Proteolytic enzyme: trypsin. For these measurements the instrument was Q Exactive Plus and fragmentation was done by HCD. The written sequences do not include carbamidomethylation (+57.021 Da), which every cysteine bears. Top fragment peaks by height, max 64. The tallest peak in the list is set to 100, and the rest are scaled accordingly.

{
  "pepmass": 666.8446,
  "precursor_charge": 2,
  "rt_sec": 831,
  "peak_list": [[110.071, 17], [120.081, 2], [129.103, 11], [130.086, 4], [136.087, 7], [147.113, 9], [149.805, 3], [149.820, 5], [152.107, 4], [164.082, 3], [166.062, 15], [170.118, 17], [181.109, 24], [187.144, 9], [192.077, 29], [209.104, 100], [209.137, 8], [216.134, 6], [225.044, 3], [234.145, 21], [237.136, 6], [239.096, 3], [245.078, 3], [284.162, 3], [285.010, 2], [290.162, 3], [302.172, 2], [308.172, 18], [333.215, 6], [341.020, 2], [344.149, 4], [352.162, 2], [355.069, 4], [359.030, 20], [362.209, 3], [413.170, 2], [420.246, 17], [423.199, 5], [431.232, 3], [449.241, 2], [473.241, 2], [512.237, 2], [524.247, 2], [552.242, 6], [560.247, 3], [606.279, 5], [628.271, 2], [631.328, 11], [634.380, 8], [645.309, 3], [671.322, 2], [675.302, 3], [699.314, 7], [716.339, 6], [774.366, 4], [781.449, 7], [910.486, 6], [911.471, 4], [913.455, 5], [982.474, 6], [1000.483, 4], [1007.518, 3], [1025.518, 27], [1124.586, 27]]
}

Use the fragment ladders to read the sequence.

Charge 2+ and m/z 666.8446 put the neutral mass of the precursor at 1331.675 Da.

For the y series, read from the C-terminus and start from water plus a proton (19.018):
y1 147.113: +128.095 = K
y2 234.145: +87.032 = S
y3 333.215: +99.070 = V
y4 420.246: +87.031 = S
y? 634.380: +214.134 = a gap consistent with L/I + T
y? 781.449: +147.069 = F
y? 910.486: +129.037 = E
y? 1025.518: +115.032 = D
y? 1124.586: +99.068 = V
Whole peptide (MH+) minus the last y ion: 208.10 = a gap consistent with A + H

b series (read from the N-terminus; start 1.007, a proton):
b2 209.104: +208.097 = a gap consistent with A + H
b3 308.172: +99.068 = V
b4 423.199: +115.027 = D
b5 552.242: +129.043 = E
b6 699.314: +147.072 = F
b? 1000.483: +301.169 = residues left unassigned
MH+ - H2O - last b ion: 314.19 = a gap consistent with K + W

Reading, N- to C-terminus: [gap 208.097]VDEF[gap 214.134]SVSK (unresolved stretches are given as masses).

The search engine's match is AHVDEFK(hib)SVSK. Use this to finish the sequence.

208.097 Da is AH, whose residues add up to 208.096.
214.134 Da is K(hib), whose residues add up to 214.132.
Total: 1331.672 Da calculated, 1331.675 Da from the precursor.

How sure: 0.90
Labelled peaks: b2 (209.104); y8 (1025.518); y9 (1124.586); a2 (181.109); y2 (234.145); b3 (308.172); y4 (420.246); immonium H (110.071); y10^2 (631.328); y1-H2O (129.103); y1 (147.113); y5 (634.380); b6 (699.314); y6 (781.449); b5 (552.242); b8-H2O (982.474); y7 (910.486); internal HV (237.136); y3 (333.215); y2-H2O (216.134); b4 (423.199); internal DEFK(hib) (606.279); y1-NH3 (130.086); internal VDE (344.149); b8 (1000.483); internal FK(hib) (362.209); internal FK(hib)S-H2O (431.232); b3-H2O (290.162); internal DE (245.078); internal K(hib)S-H2O (284.162); internal FK(hib)S (449.241); internal K(hib)S (302.172); internal HVD (352.162); a5 (524.247); immonium F (120.081)